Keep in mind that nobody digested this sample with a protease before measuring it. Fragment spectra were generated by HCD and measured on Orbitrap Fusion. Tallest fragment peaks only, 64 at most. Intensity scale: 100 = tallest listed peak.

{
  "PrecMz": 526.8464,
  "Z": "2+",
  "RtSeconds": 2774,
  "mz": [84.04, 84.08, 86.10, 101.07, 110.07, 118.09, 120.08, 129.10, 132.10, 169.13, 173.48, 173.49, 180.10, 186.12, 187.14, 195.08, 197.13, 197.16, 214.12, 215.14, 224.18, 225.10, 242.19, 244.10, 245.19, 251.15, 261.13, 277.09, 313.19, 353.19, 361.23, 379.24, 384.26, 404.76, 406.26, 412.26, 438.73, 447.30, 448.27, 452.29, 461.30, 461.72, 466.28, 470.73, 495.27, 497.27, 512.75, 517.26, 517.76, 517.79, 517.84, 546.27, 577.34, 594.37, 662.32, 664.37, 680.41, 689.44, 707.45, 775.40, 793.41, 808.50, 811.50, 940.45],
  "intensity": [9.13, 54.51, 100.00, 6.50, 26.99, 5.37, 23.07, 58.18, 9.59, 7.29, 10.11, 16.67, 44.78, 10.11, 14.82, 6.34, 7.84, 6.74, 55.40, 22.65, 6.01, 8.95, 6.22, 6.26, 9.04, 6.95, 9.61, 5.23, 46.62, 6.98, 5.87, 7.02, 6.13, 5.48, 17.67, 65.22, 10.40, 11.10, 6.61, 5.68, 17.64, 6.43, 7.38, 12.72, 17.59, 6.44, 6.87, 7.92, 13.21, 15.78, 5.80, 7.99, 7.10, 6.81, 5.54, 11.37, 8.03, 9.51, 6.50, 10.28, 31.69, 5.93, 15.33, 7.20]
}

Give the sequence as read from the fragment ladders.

The 2+ precursor at m/z 526.8464 corresponds to a neutral mass of 1051.678 Da.

y ladder, read from the C-terminal end, beginning with water plus a proton (19.018):
y1 132.10: +113.08 = L/I
y2 245.19: +113.09 = L/I
y(n) 811.50: +566.31 = a gap (residues unknown)
From the final y ion to the whole peptide (MH+): 241.19 = a gap consistent with K + L/I

The b-ion series, read from the N-terminus, with a start of 1.007 (one proton):
b2 242.19: +241.18 = a gap consistent with K + L/I
b3 379.24: +137.05 = H
b4 466.28: +87.04 = S
b5 594.37: +128.09 = K
b6 707.45: +113.08 = L/I
b7 808.50: +101.05 = T
MH+ less water exceeds the last b ion by 226.17, corresponding to possibly L/I + L/I

Together the steps give {241.18}HSKLTLL, with each open stretch written as its mass. Each L may be isoleucine.

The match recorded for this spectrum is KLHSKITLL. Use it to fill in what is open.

KL accounts for the 241.18 gap (calc. 241.179).
Its calculated mass is 1051.675 Da, and the precursor gives 1051.678.

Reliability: confident
Peak labels: 84.08: Imm-K-NH3, 86.10: Imm-L/I, 110.07: Imm-H, 132.10: y1, 224.18: b2-H2O, 242.19: b2, 245.19: y2, 353.19: HSK internal, 361.23: b3-H2O, 379.24: b3, 404.76: b7^2, 406.26: y7^2, 448.27: b4-H2O, 452.29: b8-H2O^2, 461.30: b8^2, 466.28: b4, 517.84: precursor-H2O^2, 594.37: b5, 689.44: b6-H2O, 707.45: b6, 808.50: b7, 811.50: y7